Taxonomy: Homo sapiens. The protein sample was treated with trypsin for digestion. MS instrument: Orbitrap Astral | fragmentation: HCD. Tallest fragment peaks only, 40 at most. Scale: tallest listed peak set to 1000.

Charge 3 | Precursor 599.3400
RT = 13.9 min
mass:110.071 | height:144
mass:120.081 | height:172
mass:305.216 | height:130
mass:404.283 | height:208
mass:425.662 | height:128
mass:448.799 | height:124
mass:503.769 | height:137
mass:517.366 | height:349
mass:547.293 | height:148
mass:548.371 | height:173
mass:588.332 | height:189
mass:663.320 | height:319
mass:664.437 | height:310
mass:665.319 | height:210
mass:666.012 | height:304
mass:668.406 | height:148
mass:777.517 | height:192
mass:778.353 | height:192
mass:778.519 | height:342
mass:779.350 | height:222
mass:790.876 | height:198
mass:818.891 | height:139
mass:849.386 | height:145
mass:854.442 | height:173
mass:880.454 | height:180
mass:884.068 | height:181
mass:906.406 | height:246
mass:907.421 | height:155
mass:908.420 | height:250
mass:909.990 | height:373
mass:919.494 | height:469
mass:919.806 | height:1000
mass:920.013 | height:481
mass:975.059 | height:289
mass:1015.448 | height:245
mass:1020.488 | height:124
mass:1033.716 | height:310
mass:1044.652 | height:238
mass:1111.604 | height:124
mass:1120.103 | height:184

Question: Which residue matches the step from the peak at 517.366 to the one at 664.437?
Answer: Observed 147.071, residue mass 147.068, matched to phenylalanine (F).

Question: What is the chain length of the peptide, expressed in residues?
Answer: 14 residues long.

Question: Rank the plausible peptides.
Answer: (tmtpro)-VLFLLGADGGC(cam)ITR
Assignment confidence: firm
Runners-up: -

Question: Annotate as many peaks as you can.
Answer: 120.081: F immonium, 305.216: whole tag, 404.283: b1, 517.366: b2, 663.320: y6, 664.437: b3, 777.517: b4, 778.353: y7, 849.386: y8, 906.406: y9

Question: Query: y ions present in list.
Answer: y6, y7, y8 and y9.

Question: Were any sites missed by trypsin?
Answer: No.

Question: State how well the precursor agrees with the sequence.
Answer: Since the calculated m/z is 599.3402, the error works out to -0.3 ppm.